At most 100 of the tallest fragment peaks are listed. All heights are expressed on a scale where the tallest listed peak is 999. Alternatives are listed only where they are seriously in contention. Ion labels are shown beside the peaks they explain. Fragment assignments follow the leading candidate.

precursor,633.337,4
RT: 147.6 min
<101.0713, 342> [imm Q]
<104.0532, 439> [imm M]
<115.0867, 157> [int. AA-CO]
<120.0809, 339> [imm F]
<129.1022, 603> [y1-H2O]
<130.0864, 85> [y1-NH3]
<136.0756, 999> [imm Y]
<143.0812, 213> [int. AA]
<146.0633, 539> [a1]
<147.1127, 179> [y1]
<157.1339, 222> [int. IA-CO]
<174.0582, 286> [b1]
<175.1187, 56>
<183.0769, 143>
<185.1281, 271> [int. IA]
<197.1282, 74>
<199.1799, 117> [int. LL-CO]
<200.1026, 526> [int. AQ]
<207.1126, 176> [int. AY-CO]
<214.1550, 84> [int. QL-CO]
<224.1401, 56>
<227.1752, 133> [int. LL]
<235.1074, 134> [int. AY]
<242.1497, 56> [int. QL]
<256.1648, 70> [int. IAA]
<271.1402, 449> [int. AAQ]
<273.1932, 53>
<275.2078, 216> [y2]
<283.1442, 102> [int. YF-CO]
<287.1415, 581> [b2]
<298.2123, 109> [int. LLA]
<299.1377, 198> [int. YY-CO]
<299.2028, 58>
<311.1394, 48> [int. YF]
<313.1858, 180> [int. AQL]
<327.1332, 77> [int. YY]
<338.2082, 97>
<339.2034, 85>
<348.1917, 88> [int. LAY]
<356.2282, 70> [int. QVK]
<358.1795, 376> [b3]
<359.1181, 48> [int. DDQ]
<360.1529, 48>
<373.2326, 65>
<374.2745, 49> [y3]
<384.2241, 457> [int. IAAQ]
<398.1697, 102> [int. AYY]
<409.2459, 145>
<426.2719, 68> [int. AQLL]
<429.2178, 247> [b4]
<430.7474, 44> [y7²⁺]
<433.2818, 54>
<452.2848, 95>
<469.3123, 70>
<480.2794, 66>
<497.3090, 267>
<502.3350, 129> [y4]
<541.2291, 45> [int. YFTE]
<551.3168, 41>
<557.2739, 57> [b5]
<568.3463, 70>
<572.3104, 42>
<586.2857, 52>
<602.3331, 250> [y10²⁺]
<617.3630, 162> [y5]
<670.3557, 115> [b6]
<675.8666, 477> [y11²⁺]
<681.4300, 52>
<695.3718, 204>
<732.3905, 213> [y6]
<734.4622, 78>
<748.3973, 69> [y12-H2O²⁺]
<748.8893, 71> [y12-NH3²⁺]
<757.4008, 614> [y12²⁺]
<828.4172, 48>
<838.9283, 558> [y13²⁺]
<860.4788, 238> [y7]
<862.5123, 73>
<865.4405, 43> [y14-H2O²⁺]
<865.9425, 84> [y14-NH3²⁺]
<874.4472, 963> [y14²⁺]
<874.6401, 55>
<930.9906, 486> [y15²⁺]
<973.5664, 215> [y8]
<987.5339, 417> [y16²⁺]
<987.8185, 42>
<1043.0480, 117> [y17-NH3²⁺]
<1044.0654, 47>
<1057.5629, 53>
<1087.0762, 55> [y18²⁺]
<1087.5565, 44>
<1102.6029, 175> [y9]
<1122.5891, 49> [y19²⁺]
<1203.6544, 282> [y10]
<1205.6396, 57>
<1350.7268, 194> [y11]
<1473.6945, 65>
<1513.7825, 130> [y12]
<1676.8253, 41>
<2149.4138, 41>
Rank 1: (+42.01)-MIAAQLLAYYFTELKDDQVKK
P(correct): 99%
Modified residues: acetylation on the N-terminus; Elemental formula: C117H184N26O34S; Monoisotopic mass: 2529.3189 Da

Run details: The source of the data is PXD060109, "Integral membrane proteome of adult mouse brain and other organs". Derived from Mus musculus. Sample details: genotype: wild type; material: forebrain; extract: integral membrane fraction (carbonate-extracted); time: adult. The proteins underwent trypsin digestion.